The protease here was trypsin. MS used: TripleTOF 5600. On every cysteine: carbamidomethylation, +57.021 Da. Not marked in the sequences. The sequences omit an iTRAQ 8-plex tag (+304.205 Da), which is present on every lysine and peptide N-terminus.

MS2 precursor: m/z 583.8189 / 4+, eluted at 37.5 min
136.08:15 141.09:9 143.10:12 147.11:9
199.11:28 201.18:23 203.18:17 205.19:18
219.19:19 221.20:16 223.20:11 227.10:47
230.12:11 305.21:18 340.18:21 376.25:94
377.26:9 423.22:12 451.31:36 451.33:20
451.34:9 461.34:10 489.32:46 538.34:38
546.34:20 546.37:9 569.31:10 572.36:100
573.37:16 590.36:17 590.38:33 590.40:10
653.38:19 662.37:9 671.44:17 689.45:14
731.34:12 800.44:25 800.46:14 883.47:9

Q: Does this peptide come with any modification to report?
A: Yes. The peptide carries the following: oxidation on M11.

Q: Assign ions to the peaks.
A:
y(1) +K	451.33
y(2) +S	538.34
y(3) +D	653.38
y(4) +F	800.44
b(1) +A	376.25
b(2) +L	489.32
b(3) +T	590.38
b(4) +V	689.45
b(3)-H2O	572.36
b(4)-H2O	671.44
a(2)	461.34
internal PE	227.10
internal PEL	340.18
tag ion	305.21

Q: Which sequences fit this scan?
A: ALTVPELTQQM(ox)FDSK (0.99)

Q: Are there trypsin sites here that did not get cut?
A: Zero.

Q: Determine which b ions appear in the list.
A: b1, b2, b3 and b4.

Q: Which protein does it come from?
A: Tubulin beta chain (TUBB2B, A0ABI7ZNS7), residues 350 to 364.